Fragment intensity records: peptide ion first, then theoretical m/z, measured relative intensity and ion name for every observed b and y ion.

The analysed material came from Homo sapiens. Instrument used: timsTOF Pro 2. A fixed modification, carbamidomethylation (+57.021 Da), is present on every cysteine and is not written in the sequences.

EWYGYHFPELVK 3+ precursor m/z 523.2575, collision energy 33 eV
246.181 43 y2
359.265 15 y3
435.248 31 y7++
488.308 30 y4
516.779 29 y8++
536.214 7 b4
545.290 17 y9++
585.361 44 y5
626.822 100 y10++
699.277 26 b5
732.429 36 y6
869.488 36 y7
983.405 12 b7
1032.551 20 y8
1080.457 18 b8

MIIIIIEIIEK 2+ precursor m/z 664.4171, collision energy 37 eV
358.216 71 b3
471.300 53 b4
502.324 77 y4
631.366 92 y5
744.450 82 y6
857.534 77 y7
970.618 53 y8
1083.702 100 y9

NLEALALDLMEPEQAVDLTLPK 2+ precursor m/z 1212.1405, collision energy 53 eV
357.177 53 b3
357.250 25 y3
428.214 47 b4
458.297 37 y4
541.298 41 b5
571.381 42 y5
612.335 54 b6
686.408 41 y6
725.419 70 b7
785.477 41 y7
840.446 100 b8
856.514 41 y8
953.530 60 b9
1084.571 7 b10
1210.668 52 y11
1213.613 21 b11
1339.710 22 y12
1470.751 12 y13

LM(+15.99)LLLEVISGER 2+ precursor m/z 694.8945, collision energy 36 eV
261.127 17 b2
304.162 11 y2
361.183 20 y3
374.211 33 b3
448.215 33 y4
487.295 37 b4
561.299 61 y5
600.379 13 b5
660.367 38 y6
729.422 16 b6
789.410 53 y7
828.490 12 b7
902.494 100 y8
941.574 10 b8
1015.578 75 y9
1028.606 3 b9
1128.662 56 y10
1275.698 1 y11

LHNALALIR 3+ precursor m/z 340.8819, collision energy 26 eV
251.150 41 b2
288.203 65 y2
365.193 21 b3
401.287 100 y3
436.230 79 b4
472.324 94 y4
549.314 33 b5
585.408 41 y5
620.352 94 b6

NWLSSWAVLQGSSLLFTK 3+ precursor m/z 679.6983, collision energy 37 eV
248.160 29 y2
301.130 63 b2
395.229 39 y3
414.214 46 b3
490.774 49 y9++
501.246 30 b4
508.313 54 y4
588.278 27 b5
621.397 42 y5
708.429 34 y6
774.357 18 b6
795.461 35 y7
845.394 42 b7
852.483 100 y8
944.462 10 b8
980.541 18 y9
1057.547 38 b9
1093.625 27 y10
1192.694 22 y11
1263.731 17 y12

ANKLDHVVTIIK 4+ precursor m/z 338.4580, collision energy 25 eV
187.144 5 y3++
260.197 57 y2
271.650 80 b5++
340.180 41 b6++
373.281 100 y3
427.266 41 b4
542.293 59 b5
546.314 40 b10++
573.397 31 y5
672.465 52 y6
679.352 97 b6
778.421 32 b7
877.489 19 b8

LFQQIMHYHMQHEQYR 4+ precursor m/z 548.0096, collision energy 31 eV
466.241 57 y3
517.277 8 b4
595.283 100 y4
646.285 75 y9++
714.815 8 y10++
732.342 60 y5
780.335 100 y11++
860.401 55 y6
991.441 51 y7
1128.500 17 y8

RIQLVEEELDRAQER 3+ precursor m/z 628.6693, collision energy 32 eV
444.238 66 y7++
503.257 100 y4
508.760 99 y8++
511.335 51 b4
573.281 51 y9++
610.404 48 b5
691.375 48 b11++
726.894 48 b12++
739.446 36 b6
790.923 6 b13++
807.908 72 y13++
855.444 33 b14++
864.450 80 y14++
868.489 8 b7
887.469 58 y7
997.531 27 b8

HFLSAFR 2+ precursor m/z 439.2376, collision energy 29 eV
285.135 27 b2
393.224 38 y3
480.257 7 y4
485.251 32 b4
556.288 42 b5
593.341 100 y5
740.409 66 y6

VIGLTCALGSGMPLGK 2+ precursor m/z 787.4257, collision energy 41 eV
270.181 85 b3
383.265 62 b4
414.271 44 y4
484.313 100 b5
602.333 61 y6
644.344 54 b6
689.365 51 y7
715.381 40 b7
746.387 58 y8
828.465 31 b8
859.471 92 y9
930.508 44 y10
1029.540 63 b11
1191.586 57 y12
1304.670 28 y13
1361.692 59 y14
1474.776 22 y15